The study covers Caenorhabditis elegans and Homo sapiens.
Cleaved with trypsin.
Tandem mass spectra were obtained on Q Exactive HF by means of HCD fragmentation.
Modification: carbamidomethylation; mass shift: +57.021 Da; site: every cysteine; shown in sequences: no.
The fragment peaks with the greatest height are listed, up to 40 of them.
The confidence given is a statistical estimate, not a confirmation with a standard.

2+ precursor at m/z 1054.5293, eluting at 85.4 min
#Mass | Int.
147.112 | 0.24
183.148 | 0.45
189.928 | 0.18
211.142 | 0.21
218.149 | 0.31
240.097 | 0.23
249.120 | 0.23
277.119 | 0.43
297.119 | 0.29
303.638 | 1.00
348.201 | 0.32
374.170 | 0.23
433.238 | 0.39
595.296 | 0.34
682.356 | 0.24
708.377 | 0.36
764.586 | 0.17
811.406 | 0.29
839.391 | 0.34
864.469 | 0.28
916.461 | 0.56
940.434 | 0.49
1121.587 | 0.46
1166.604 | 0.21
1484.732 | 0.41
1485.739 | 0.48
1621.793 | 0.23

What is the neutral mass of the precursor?
Take the m/z, subtract 1.00728, multiply what remains by 2, and you get 2107.044 Da.

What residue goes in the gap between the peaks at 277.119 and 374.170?
Observed 97.051, residue mass 97.053, matched to proline (P).

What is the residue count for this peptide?
19 residues.

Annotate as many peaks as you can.
147.112 is y1, 183.148 is internal-PI-CO, 211.142 is internal-PI, 218.149 is y2, 249.120 is a2, 277.119 is b2, 348.201 is internal-PIH, 374.170 is b3, 433.238 is y4, 811.406 is y15++, 839.391 is y8, 916.461 is y17++, 940.434 is y9, 1166.604 is y11, 1484.732 is y14, 1485.739 is y14 iso1, 1621.793 is y15

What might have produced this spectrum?
- FEPIHGNFLLTGAYDNTAK (confidence 90%)